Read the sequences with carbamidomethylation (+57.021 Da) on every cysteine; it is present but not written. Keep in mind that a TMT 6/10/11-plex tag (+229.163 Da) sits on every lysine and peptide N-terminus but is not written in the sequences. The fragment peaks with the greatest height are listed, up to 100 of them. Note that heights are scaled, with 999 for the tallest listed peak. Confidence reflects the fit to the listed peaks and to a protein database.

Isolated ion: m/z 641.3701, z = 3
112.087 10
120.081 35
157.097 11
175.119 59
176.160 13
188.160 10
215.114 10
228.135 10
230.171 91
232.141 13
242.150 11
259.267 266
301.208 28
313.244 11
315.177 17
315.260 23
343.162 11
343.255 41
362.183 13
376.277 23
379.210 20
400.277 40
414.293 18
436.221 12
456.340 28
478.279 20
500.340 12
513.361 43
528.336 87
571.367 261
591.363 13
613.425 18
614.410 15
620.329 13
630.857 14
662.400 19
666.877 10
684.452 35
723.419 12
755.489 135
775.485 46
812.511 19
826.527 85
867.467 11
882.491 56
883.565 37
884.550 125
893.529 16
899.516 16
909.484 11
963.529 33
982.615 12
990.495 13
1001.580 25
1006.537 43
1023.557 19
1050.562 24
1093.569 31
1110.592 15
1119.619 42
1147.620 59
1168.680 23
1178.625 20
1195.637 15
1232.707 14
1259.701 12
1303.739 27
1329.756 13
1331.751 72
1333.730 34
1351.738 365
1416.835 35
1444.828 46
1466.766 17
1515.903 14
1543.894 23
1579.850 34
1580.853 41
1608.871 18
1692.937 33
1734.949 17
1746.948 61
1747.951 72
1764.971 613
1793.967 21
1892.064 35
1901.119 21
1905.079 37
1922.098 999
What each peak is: 175.119 is y1+ +R, 232.141 is y2+ +G, 379.210 is y3+ +F, 478.279 is y4+ +V, 591.363 is y5+ +I, 662.400 is y6+ +A, 775.485 is y7+ +L, 1023.557 is y9+ +PE(+21.98), 1110.592 is y10+ +S, 1351.738 is y12+ +IQ, 1466.766 is y13+ +D, 1579.850 is y14+ +L, 343.255 is b1+ +L, 456.340 is b2+ +L, 571.367 is b3+ +D, 684.452 is b4+ +I, 812.511 is b5+ +Q, 1147.620 is b8+ +SPE(+21.98), 1331.751 is b10+ +LA, 1444.828 is b11+ +I, 1543.894 is b12+ +V, 215.114 is y2-NH3+, 362.183 is y3-NH3+, 909.484 is y8-NH3+, 1006.537 is y9-NH3+, 1093.569 is y10-NH3+, 1333.730 is y12-H2O+, 315.260 is a1+, 1119.619 is a8+, 1303.739 is a10+, 1416.835 is a11+, 1515.903 is a12+, 1922.098 is precursor+, 112.087 is imm R-NH3, 120.081 is imm F, 230.171 is whole tag, 1580.853 is y14+ M+1
ID: LLDIQSPELAIVFGR + a sodium ion in place of a proton (+21.982 Da) (site open), 0.90
Protein: DEAD-box ATP-dependent RNA helicase CshA (cshA, P96614)
Position in protein: 235-249
Taxon: Bacillus subtilis
Measured neutral mass: 1921.088 Da

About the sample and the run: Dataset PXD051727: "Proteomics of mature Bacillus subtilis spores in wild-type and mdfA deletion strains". The sample under study is from Bacillus subtilis PY79. Sample conditions: strain: PY79; material: mature spores; extract: high pH reversed-phase peptide fraction; fraction: 6. Proteolysis: trypsin. Instrument used: Orbitrap Fusion.